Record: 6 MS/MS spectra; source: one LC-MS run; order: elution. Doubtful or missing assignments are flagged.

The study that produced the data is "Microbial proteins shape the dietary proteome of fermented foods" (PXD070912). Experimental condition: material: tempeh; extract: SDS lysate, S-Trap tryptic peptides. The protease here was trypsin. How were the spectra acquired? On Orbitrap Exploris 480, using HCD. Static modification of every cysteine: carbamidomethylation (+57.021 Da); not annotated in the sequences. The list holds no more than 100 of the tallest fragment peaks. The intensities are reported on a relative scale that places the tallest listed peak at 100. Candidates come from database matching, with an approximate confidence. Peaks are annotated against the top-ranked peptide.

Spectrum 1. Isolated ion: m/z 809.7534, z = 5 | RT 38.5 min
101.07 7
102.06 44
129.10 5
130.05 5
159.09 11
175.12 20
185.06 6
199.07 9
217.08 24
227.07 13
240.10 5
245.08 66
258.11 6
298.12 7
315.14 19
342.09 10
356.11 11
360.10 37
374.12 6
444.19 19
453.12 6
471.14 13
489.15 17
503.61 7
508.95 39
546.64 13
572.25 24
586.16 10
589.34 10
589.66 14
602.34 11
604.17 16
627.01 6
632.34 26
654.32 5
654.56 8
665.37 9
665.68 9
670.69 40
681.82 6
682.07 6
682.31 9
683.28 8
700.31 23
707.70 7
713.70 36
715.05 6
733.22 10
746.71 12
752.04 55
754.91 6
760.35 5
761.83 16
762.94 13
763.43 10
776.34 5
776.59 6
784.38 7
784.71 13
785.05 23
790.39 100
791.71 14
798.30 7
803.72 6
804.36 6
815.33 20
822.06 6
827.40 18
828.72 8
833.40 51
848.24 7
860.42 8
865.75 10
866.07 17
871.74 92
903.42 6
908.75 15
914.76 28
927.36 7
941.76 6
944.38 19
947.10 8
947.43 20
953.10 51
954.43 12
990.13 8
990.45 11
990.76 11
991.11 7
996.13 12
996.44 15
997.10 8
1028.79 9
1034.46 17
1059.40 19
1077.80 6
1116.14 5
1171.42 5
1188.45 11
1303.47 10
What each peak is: y1 +R (175.12); y10(2+) (602.34); y13(3+) +PSH (508.95); y14(3+) +I (546.64); y16(3+) +EQ (632.34); y17(3+) +D (670.69); y18(3+) +E (713.70); y19(3+) +D (752.04); y20(3+) +D (790.39); y21(3+) +E (833.40); y22(3+) +D (871.74); y23(3+) +E (914.76); y24(3+) +D (953.10); y26(3+) +DE (1034.46); b2 +WQ (315.14); b3 +E (444.19); b4 +Q (572.25); b5 +Q (700.31); b6 +D (815.33); b7 +E (944.38); b8 +D (1059.40); b9 +E (1188.45); b10 +D (1303.47); b2-NH3 (298.12); b5-NH3 (683.28); b6-NH3 (798.30); b9-NH3 (1171.42); int. DE-CO (217.08); int. DE-H2O (227.07); int. QE-H2O (240.10); int. DE (245.08); int. QE (258.11); int. DED-H2O (342.09); int. EDE-H2O (356.11); int. DED (360.10); int. EDE (374.12); int. DEDE (489.15); Imm-Q (101.07); Imm-E (102.06); Imm-W (159.09)
Sequences that fit:
1) WQEQQDEDEDEDEDDEDEQIPSHP(+15.99)PRRPSHGKR, 0.20
2) WQEQQDEDEDEDEDDEDEQIPSHPP(+15.99)RRPSHGKR, 0.20
3) WQEQQDEDEDEDEDDEDEQIPSHPPRRP(+15.99)SHGKR, 0.20
4) WQEQQDEDEDEDEDDEDEQIPSHPPRRPSH(+15.99)GKR, 0.15
Positional isomers that this scan does not fully resolve.
Measured neutral mass: 4043.731 Da

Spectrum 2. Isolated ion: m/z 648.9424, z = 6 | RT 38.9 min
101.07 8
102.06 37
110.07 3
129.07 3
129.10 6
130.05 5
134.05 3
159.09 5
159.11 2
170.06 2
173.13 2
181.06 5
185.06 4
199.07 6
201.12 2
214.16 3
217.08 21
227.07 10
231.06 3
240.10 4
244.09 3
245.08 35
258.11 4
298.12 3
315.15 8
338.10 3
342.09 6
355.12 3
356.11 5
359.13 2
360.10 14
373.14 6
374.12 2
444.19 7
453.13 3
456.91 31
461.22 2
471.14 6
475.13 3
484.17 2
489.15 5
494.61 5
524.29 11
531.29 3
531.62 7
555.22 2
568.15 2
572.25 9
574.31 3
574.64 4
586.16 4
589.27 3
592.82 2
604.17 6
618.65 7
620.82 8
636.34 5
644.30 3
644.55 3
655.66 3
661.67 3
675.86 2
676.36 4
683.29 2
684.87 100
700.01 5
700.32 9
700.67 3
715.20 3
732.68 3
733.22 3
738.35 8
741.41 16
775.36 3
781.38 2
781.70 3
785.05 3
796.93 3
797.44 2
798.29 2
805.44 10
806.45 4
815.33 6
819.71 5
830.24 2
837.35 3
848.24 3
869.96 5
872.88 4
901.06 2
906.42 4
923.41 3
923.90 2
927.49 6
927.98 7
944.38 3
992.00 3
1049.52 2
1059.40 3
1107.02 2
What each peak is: y9(2+) (524.29); y10(2+) +H (592.82); y11(2+) +S (636.34); y12(2+) +P (684.87); y12(3+) (456.91); y13(2+) +I (741.41); y13(3+) (494.61); y14(2+) +Q (805.44); y15(2+) +E (869.96); y16(3+) +D (618.65); y17(2+) +E (992.00); y17(3+) (661.67); y18(2+) +D (1049.52); y18(3+) (700.01); y19(2+) +D (1107.02); y19(3+) (738.35); y21(3+) +DE (819.71); y23(3+) +DE (901.06); b2 +WQ (315.15); b3 +E (444.19); b4 +Q (572.25); b6 +QD (815.33); b7 +E (944.38); b8 +D (1059.40); y1-H2O (129.10); y12-H2O(2+) (675.86); y12-NH3(2+) (676.36); y14-NH3(2+) (796.93); b2-NH3 (298.12); b4-NH3 (555.22); int. DE-CO (217.08); int. DE-H2O (227.07); int. DD (231.06); int. QE-H2O (240.10); int. QD (244.09); int. DE (245.08); int. QE (258.11); int. DED-H2O (342.09); int. QDE-H2O (355.12); int. EDE-H2O (356.11); int. DED (360.10); int. QDE (373.14); int. EDE (374.12); int. DEDD (475.13); int. DEDE (489.15); Imm-Q (101.07); Imm-E (102.06); Imm-H (110.07); Imm-W (159.09)
Sequences that fit:
1) WQEQQDEDEDEDEDDEDEQIPSHP(+15.99)PRRPSHGK, 0.20
2) WQEQQDEDEDEDEDDEDEQIPSHPP(+15.99)RRPSHGK, 0.20
3) WQEQQDEDEDEDEDDEDEQIPSHPPRRP(+15.99)SHGK, 0.20
4) WQEQQDEDEDEDEDDEDEQIPSHPPRRPSH(+15.99)GK, 0.15
Positional isomers that this scan does not fully resolve.
Measured neutral mass: 3887.611 Da

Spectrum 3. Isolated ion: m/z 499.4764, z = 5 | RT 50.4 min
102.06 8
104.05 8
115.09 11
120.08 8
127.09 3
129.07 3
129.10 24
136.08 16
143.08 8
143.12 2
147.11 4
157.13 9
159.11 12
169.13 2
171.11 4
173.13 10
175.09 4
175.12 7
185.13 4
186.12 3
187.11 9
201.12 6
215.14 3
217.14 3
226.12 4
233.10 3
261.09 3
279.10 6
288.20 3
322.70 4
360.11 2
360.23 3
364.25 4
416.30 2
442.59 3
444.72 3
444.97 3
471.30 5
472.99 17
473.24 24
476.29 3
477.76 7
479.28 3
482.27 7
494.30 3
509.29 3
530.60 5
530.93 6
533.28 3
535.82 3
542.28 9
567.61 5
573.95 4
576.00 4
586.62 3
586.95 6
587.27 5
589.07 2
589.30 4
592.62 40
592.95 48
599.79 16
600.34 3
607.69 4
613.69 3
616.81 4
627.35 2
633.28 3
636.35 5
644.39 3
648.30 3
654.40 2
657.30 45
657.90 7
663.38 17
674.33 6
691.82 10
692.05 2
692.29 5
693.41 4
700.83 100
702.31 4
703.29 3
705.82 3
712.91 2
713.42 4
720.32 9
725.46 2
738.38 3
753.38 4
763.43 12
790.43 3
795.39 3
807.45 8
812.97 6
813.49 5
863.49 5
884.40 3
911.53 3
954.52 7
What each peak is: no ion series assigned
Sequences that fit: unknown
Measured neutral mass: 2492.346 Da

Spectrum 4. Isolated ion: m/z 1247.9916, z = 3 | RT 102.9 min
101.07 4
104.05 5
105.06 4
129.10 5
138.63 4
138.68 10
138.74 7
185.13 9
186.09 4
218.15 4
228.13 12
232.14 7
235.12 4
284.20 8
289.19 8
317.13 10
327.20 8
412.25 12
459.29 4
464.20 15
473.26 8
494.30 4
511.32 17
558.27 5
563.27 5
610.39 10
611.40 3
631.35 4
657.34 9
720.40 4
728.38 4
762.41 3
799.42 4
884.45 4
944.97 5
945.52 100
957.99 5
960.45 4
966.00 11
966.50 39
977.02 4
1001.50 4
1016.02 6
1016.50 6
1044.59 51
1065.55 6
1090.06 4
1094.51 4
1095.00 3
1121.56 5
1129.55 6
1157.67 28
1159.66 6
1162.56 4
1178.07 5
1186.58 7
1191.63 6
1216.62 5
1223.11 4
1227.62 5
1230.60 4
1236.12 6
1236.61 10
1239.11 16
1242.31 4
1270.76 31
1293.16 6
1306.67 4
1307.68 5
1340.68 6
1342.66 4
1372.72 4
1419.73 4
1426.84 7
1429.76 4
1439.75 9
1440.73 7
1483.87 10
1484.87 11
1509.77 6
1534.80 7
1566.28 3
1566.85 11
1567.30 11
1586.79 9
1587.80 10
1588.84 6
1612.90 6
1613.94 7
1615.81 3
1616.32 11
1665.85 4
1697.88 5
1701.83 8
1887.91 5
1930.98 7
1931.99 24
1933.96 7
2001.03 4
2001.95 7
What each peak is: y2 +AK (218.15); y3 +A (289.19); y5 +AV (459.29); y7 +NF (720.40); y9 +PQ (945.52); y9(2+) (473.26); y10 +V (1044.59); y11 +I (1157.67); y12 +L (1270.76); y14 +GV (1426.84); y15 +G (1483.87); y16 +E (1612.90); y29(2+) (1566.28); y30(2+) +V (1615.81); b2 +AL (185.13); b3 +V (284.20); b4 +Q (412.25); b5 +V (511.32); b6 +V (610.39); b12 (1340.68); b13 +V (1439.75); b14 +F (1586.79); b15 +D (1701.83); b17 +GE (1887.91); b20(2+) +LQE (1129.55); b22(2+) +GG (1186.58); b23(2+) +V (1236.12); y1-H2O (129.10); b5-NH3 (494.30); b22-NH3(2+) (1178.07); int. VQ (228.13); int. VQV (327.20); int. PQNFA (558.27); int. PQNFAV (657.34); Imm-Q (101.07); y15 isotope (1484.87); b14 isotope (1587.80); y30(2+) isotope (1616.32)
Sequences that fit:
1) ALVQVVNCNGERVFDGELQEGGVLIVPQNFAVAAK picked at isotope +1, 0.45
2) ALVQVVNCNGERVFDGELQ(+0.98)EGGVLIVPQNFAVAAK, 0.30
3) ALVQVVNCN(+0.98)GERVFDGELQEGGVLIVPQNFAVAAK, 0.05
Measured neutral mass: 3740.953 Da (M+1 peak)

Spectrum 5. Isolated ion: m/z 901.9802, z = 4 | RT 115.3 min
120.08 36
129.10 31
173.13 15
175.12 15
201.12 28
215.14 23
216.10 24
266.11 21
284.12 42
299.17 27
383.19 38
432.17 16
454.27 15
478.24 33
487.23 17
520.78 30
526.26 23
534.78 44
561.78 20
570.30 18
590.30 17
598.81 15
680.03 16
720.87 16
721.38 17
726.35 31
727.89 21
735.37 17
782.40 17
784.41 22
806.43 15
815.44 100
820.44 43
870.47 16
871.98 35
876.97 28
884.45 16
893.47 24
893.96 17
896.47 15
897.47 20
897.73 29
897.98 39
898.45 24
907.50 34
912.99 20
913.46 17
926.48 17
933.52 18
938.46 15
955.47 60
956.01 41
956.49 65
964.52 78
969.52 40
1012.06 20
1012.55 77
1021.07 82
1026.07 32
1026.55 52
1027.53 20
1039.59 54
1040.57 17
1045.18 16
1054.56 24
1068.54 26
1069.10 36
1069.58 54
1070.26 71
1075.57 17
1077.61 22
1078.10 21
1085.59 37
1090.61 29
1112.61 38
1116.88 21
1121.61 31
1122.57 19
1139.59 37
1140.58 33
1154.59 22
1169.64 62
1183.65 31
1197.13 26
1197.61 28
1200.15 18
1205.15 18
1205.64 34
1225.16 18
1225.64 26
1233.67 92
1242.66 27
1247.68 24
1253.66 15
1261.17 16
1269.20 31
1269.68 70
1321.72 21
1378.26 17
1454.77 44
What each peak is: no ion series assigned
Sequences that fit: unassigned
Measured neutral mass: 3603.892 Da

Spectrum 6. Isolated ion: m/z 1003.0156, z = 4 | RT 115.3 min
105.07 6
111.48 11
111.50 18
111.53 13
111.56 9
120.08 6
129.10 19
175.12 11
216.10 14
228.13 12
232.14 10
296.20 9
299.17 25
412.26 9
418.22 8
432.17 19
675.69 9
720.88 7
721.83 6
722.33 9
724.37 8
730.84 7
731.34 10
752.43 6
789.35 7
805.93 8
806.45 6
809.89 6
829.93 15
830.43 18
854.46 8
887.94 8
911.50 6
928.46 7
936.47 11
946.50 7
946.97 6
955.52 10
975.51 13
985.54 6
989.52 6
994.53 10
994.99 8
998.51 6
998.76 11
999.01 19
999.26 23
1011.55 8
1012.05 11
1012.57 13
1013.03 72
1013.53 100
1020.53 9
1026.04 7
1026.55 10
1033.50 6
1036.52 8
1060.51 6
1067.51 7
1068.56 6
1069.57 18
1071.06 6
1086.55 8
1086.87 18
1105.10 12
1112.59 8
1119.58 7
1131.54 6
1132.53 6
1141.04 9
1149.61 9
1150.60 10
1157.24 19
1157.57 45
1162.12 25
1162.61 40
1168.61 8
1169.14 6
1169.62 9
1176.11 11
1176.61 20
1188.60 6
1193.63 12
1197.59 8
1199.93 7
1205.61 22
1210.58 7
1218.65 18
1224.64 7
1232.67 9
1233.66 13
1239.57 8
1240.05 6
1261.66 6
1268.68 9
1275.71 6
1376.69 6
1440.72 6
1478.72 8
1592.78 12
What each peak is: y1 +R (175.12); y11 (1205.61); y13(2+) +NK (724.37); y15(2+) +PN (829.93); y29(3+) (1086.55); y31(3+) +PD (1157.24); y32(3+) +K (1199.93); b2 +LN (228.13); b3 +A (299.17); b4 +L (412.26); b7 +KPD (752.43); b16(2+) (854.46); b18(2+) +IE (975.51); b19(2+) +T (1026.04); b21(2+) +WN (1176.11); b22(2+) +P (1224.64); b32(3+) (1188.60); parent-H2O(4+) (998.51); parent-NH3(4+) (998.76); Imm-F (120.08); y15(2+) isotope (830.43); parent-NH3(4+) isotope (999.01); parent-NH3(4+) 2nd isotope (999.26); b19(2+) isotope (1026.55); y31(3+) isotope (1157.57); b21(2+) isotope (1176.61)
Sequences that fit:
1) LNALKPDNRIESEGGLIETWNPNNKPFQCAGVALSR, 0.45
2) TNDTPM(+15.99)IGTLAGANSLLNALPEEVIQHTFNLKSQQAR, 0.40
Measured neutral mass: 4008.033 Da